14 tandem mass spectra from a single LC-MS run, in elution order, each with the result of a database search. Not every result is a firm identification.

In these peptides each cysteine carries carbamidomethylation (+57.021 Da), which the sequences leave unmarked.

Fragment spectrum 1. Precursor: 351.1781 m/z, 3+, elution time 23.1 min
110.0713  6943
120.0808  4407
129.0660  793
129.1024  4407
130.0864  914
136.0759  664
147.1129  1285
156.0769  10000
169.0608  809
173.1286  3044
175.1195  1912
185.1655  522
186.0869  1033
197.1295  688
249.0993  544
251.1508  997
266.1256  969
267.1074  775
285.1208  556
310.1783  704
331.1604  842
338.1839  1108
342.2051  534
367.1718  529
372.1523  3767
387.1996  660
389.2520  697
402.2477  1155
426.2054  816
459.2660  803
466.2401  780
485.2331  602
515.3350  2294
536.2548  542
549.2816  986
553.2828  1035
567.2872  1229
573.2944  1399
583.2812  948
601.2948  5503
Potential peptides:
- SLHQTISEH (high, 99%)
Modifications: none
Identified fragments: 110.0713 [imm H], 156.0769 [y_1], 173.1286 [a_2], 251.1508 [internal-LH], 266.1256 [internal-HQ], 267.1074 [y_2-H2O], 285.1208 [y_2], 338.1839 [b_3], 367.1718 [internal-HQT], 372.1523 [y_3], 426.2054 [y_7^2], 466.2401 [b_4], 485.2331 [y_4], 549.2816 [b_5-H2O], 567.2872 [b_5]

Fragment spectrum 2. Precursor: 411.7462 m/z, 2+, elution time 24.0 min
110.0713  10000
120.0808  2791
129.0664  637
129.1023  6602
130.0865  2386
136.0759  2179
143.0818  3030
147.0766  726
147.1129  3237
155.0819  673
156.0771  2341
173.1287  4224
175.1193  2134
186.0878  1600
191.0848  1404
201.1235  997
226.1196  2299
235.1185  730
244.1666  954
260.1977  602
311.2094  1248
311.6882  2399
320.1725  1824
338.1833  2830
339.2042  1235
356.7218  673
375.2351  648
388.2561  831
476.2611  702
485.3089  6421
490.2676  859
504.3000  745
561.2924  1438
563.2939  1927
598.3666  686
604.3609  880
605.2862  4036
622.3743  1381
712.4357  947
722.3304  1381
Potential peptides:
- SLHPGAIK (high, 99%)
Modifications: none
Identified fragments: 110.0713 [imm H], 129.0664 [internal-GA], 129.1023 [y_1-H2O], 130.0865 [y_1-NH3], 147.1129 [y_1], 155.0819 [internal-PG], 173.1287 [a_2], 201.1235 [b_2], 226.1196 [internal-PGA], 235.1185 [internal-HP], 260.1977 [y_2], 311.6882 [y_6^2], 320.1725 [b_3-H2O], 338.1833 [b_3], 339.2042 [internal-PGAI], 388.2561 [y_4], 485.3089 [y_5], 563.2939 [b_6], 622.3743 [y_6]

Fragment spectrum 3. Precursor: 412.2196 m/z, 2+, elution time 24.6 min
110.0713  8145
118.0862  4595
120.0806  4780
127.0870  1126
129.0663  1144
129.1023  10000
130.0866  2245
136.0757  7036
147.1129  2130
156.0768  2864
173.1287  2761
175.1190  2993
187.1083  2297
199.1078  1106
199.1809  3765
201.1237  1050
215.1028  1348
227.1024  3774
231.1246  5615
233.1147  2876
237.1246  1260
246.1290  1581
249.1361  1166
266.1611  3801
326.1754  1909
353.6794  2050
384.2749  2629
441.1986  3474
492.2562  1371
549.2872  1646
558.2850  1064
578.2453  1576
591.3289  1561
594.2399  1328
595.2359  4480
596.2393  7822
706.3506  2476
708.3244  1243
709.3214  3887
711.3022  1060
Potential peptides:
- KHPEVDV (fairly high, 95%)
Modifications: none
Identified fragments: 110.0713 [imm H], 118.0862 [y_1], 215.1028 [y_2-H2O], 233.1147 [y_2], 249.1361 [b_2-NH3], 266.1611 [b_2], 353.6794 [b_6^2], 441.1986 [internal-PEVD], 492.2562 [b_4], 591.3289 [b_5], 706.3506 [b_6]

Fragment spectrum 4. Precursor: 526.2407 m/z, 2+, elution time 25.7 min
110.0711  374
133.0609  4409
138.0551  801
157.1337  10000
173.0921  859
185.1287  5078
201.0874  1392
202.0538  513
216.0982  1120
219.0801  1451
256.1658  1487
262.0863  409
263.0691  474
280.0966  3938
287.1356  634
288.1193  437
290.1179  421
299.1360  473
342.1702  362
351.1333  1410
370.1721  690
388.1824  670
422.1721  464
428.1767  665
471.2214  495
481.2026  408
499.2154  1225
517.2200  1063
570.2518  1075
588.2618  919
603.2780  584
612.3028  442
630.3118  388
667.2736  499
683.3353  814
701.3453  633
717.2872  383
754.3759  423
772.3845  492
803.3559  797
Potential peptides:
- AIAESGTAAM[Oxidation]N (high, 99%)
Modifications: oxidation on M10
Identified fragments: 133.0609 [y_1], 157.1337 [a_2], 173.0921 [internal-TA], 185.1287 [b_2], 201.0874 [internal-AE], 216.0982 [y_2-CH4SO], 219.0801 [internal-AM[Oxidation]], 256.1658 [b_3], 262.0863 [y_2-H2O], 263.0691 [y_2-NH3], 280.0966 [y_2], 287.1356 [y_3-CH4SO], 288.1193 [internal-AES], 290.1179 [internal-AAM[Oxidation]], 351.1333 [y_3], 422.1721 [y_4], 603.2780 [y_7-CH4SO], 612.3028 [b_7-H2O], 630.3118 [b_7], 667.2736 [y_7], 683.3353 [b_8-H2O], 701.3453 [b_8], 754.3759 [b_9-H2O], 772.3845 [b_9], 803.3559 [y_9-CH4SO]

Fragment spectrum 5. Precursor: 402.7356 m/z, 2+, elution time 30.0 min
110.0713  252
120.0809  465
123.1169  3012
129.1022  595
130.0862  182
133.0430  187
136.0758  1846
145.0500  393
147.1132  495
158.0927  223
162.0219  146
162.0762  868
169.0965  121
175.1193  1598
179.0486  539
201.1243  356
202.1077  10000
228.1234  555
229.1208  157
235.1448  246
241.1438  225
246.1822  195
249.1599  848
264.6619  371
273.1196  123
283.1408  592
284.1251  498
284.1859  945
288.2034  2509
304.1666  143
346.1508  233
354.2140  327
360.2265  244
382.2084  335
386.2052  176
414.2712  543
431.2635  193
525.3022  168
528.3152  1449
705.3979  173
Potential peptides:
- LYPANVK (fairly high, 90%)
Modifications: none
Identified fragments: 129.1022 [y_1-H2O], 130.0862 [y_1-NH3], 136.0758 [imm Y], 147.1132 [y_1], 246.1822 [y_2], 249.1599 [a_2], 264.6619 [y_5^2], 360.2265 [y_3], 431.2635 [y_4], 528.3152 [y_5]

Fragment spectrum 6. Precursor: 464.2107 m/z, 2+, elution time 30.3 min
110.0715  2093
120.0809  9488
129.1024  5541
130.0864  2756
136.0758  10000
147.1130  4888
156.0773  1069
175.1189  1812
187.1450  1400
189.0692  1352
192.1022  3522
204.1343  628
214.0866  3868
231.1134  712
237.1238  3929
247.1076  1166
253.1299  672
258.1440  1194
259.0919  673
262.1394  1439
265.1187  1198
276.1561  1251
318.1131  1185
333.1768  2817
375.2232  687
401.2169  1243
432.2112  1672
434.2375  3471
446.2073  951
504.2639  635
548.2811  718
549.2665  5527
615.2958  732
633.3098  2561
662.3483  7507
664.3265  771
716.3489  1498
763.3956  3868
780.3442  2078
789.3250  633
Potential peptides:
- FM[Oxidation]EEIDK (fairly high, 95%)
Modifications: oxidation on M2
Identified fragments: 120.0809 [imm F], 129.1024 [y_1-H2O], 130.0864 [y_1-NH3], 147.1130 [y_1], 231.1134 [b_2-CH4SO], 262.1394 [y_2], 375.2232 [y_3], 432.2112 [p-CH4SO^2], 504.2639 [y_4], 615.2958 [y_5-H2O], 633.3098 [y_5], 716.3489 [y_6-CH4SO], 780.3442 [y_6]

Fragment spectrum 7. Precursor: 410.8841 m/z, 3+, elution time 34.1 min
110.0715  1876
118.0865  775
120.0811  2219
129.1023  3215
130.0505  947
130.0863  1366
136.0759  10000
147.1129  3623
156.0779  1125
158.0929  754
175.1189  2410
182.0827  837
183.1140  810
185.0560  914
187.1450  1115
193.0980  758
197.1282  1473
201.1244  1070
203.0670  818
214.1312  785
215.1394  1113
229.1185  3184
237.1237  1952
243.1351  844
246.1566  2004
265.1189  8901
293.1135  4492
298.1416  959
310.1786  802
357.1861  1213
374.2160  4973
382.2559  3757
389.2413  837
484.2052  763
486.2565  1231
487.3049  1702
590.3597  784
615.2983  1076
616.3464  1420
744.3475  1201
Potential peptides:
- KDELEEIQAR (high, 99%)
Modifications: none
Identified fragments: 158.0929 [y_1-NH3], 175.1189 [y_1], 246.1566 [y_2], 357.1861 [y_3-NH3], 374.2160 [y_3], 486.2565 [b_4], 487.3049 [y_4], 615.2983 [b_5], 616.3464 [y_5], 744.3475 [b_6]

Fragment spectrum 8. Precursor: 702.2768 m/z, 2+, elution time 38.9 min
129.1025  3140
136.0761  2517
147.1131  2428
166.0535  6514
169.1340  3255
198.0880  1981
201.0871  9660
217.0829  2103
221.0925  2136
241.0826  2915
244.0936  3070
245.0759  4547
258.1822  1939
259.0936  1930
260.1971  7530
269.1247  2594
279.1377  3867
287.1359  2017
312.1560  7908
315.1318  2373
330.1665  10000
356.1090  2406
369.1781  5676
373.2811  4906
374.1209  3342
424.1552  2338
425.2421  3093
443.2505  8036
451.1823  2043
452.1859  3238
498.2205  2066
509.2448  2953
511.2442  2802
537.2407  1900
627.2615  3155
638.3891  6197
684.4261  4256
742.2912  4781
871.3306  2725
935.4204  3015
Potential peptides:
- EGGAPVGDEEDEEA (low, 60%)
Identified fragments: 201.0871 [y_2-H2O], 244.0936 [b_3], 287.1359 [a_4], 315.1318 [b_4], 511.2442 [b_6]

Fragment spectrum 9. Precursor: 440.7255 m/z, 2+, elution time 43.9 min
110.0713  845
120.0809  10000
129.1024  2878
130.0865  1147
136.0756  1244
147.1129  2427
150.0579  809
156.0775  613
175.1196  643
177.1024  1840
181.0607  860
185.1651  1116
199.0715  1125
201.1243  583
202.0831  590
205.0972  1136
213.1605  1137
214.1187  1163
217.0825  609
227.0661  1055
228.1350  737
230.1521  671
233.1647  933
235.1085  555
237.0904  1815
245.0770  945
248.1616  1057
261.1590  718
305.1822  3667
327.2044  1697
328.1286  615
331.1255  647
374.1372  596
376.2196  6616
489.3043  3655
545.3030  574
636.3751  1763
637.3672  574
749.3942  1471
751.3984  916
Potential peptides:
- EDFLAGTK (high, 99%)
Modifications: none
Identified fragments: 120.0809 [imm F], 129.1024 [y_1-H2O], 130.0865 [y_1-NH3], 147.1129 [y_1], 217.0825 [a_2], 227.0661 [b_2-H2O], 230.1521 [y_2-H2O], 233.1647 [internal-FL-CO], 245.0770 [b_2], 248.1616 [y_2], 261.1590 [internal-FL], 305.1822 [y_3], 374.1372 [b_3-H2O], 376.2196 [y_4], 489.3043 [y_5], 636.3751 [y_6], 751.3984 [y_7]

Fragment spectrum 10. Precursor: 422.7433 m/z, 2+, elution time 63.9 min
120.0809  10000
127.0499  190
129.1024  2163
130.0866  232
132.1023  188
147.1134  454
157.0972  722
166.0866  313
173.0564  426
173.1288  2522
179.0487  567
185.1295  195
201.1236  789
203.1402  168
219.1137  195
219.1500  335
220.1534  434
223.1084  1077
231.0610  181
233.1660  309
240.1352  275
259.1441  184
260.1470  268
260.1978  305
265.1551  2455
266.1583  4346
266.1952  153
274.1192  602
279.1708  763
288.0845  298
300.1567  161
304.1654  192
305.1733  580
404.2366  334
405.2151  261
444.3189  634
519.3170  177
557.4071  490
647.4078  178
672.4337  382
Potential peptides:
- GDDLIALK (medium, 80%)
Identified fragments: 129.1024 [y_1-H2O], 130.0866 [y_1-NH3], 147.1134 [y_1], 173.0564 [b_2], 260.1978 [y_2], 288.0845 [b_3], 444.3189 [y_4], 557.4071 [y_5], 672.4337 [y_6]

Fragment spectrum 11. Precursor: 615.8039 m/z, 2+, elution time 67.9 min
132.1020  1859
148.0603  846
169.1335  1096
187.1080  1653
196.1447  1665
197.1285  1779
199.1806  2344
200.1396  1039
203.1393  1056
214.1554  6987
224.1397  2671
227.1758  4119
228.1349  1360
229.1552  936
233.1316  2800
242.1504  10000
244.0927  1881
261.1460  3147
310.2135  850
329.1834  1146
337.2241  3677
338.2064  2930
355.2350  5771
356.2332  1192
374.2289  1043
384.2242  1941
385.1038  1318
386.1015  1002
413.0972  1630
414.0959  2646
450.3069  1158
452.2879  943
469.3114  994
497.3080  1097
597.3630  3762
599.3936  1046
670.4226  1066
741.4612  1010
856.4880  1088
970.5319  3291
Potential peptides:
- AGDITANEAGQAL (low, 55%)
Identified fragments: 132.1020 [y_1], 203.1393 [y_2], 244.0927 [b_3]

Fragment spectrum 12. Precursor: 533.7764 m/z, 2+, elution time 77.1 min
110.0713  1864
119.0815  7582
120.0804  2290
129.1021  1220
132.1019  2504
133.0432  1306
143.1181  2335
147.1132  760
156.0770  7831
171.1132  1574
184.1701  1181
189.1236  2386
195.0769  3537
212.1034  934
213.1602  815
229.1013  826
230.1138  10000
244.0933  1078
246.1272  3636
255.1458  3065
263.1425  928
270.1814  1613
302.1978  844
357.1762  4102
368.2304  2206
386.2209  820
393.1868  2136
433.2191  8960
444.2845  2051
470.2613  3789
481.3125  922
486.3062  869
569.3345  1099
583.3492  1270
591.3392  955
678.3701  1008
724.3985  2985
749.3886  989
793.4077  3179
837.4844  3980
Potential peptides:
- KDSFISAEGL (medium, 70%)
Identified fragments: 120.0804 [imm F], 132.1019 [y_1], 171.1132 [y_2-H2O], 189.1236 [y_2], 749.3886 [b_7]

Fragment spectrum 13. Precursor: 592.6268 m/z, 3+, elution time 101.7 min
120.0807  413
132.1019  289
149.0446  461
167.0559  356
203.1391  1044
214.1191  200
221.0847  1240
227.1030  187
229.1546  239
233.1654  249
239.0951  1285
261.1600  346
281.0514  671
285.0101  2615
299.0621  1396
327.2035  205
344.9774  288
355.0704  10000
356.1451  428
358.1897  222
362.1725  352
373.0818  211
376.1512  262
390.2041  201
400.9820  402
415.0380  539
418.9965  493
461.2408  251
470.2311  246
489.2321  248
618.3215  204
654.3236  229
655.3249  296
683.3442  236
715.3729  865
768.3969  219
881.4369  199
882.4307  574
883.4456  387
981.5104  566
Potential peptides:
- IAPDYILCDPSIQDR (low, 45%)
Identified fragments: 358.1897 [y_6^2], 618.3215 [y_5], 715.3729 [y_6]

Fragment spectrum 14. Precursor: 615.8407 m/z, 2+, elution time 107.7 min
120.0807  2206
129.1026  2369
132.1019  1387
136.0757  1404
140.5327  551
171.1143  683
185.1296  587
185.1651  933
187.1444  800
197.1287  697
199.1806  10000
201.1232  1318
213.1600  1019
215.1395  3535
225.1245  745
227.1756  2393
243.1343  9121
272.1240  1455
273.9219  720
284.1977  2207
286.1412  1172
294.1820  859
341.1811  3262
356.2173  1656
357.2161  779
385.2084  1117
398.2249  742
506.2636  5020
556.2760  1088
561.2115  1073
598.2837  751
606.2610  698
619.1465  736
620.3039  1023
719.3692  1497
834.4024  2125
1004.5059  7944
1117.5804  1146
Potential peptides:
- IIGIDVNPDKF (high, 99%)
Modifications: none
Identified fragments: 120.0807 [imm F], 171.1143 [internal-IG], 199.1806 [a_2], 227.1756 [b_2], 284.1977 [b_3], 286.1412 [internal-GID], 294.1820 [y_2], 341.1811 [internal-PDK], 385.2084 [internal-GIDV], 506.2636 [y_4], 620.3039 [y_5], 719.3692 [y_6], 834.4024 [y_7], 1004.5059 [y_9], 1117.5804 [y_10]

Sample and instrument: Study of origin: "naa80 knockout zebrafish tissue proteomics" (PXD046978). The biological material was derived from Danio rerio. Tissue lysis in NP-40 buffer, reduction/alkylation, protein aggregation capture on magnetic beads, trypsin/LysC digestion, C18 desalting; nanoLC 50 cm C18, 195 min gradient, Orbitrap Exploris 480 DDA Top15 HCD. Sample conditions: material: gut; genotype: wild type. Protease: trypsin. Mass spectrometer: Orbitrap Exploris 480. Fragmentation method: HCD.